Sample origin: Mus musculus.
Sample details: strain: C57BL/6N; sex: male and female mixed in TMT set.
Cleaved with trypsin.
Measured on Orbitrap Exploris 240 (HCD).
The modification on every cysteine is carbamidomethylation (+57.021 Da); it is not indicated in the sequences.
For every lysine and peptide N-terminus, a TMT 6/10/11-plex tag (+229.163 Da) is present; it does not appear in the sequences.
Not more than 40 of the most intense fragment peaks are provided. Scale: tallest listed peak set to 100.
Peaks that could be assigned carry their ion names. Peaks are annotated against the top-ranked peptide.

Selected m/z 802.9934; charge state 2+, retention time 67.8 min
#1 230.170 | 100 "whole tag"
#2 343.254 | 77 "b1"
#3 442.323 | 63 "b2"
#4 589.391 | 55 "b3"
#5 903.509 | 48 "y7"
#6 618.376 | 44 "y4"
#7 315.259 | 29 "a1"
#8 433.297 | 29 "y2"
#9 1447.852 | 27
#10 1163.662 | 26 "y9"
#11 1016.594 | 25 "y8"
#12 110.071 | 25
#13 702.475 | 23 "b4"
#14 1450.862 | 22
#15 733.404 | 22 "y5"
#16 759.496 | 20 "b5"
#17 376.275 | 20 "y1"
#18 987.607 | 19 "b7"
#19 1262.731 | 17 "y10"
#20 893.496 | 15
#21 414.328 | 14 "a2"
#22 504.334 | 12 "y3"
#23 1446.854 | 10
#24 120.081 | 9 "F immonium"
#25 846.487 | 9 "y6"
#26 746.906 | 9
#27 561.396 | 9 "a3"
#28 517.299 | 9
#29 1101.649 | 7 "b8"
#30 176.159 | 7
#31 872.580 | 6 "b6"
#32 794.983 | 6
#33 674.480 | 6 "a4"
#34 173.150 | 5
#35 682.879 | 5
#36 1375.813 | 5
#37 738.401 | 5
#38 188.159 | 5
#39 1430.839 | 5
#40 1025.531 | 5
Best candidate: LVFLGLDNAGK - 0.99
Chemical formula: C69[13C]8H127N15[15N]2O19 | Calculated monoisotopic mass: 1603.9703 Da | Precursor error: +1.2 ppm | Intensity explained: 81% | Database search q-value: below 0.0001